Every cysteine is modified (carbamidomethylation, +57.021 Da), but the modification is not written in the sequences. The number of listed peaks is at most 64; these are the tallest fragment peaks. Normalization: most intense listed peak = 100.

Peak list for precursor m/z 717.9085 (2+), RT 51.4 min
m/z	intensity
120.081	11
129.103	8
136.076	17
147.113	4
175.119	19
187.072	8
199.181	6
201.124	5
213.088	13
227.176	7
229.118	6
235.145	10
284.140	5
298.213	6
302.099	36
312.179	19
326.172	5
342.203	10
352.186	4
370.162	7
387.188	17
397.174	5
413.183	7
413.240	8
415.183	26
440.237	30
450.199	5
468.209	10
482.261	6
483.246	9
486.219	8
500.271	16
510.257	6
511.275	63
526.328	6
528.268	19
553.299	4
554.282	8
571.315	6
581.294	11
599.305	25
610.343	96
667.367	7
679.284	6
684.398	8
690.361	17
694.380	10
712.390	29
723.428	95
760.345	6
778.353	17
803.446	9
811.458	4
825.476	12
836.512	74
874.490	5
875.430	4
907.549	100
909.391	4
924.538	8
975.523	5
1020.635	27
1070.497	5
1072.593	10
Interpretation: GQ(+0.98)DLLALIVAQHR 99%
PTMs: deamidation on Q2; Formula: C63H107N19O19; Calculated mass: 1433.7991 Da; Precursor error: +2.4 ppm; Matched intensity: 76%; Organism: Homo sapiens; Precursor neutral mass: 1433.802 Da
Interpreted peaks: 175.119 y1; 187.072 b2; 199.181 internal-LL-CO; 201.124 internal-DL-CO; 227.176 internal-LL; 229.118 internal-DL; 298.213 internal-LLA; 302.099 b3; 312.179 y2; 342.203 internal-DLL; 387.188 a4; 397.174 b4-H2O; 413.240 internal-DLLA; 415.183 b4; 440.237 y3; 500.271 a5; 510.257 b5-H2O; 511.275 y4; 528.268 b5; 581.294 b6-H2O; 599.305 b6; 610.343 y5; 684.398 a7; 694.380 b7-H2O; 712.390 b7; 723.428 y6; 825.476 b8; 836.512 y7; 907.549 y8; 924.538 b9; 1020.635 y9

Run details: This sample is of Homo sapiens origin. Digestion: trypsin. Spectra were acquired by HCD fragmentation.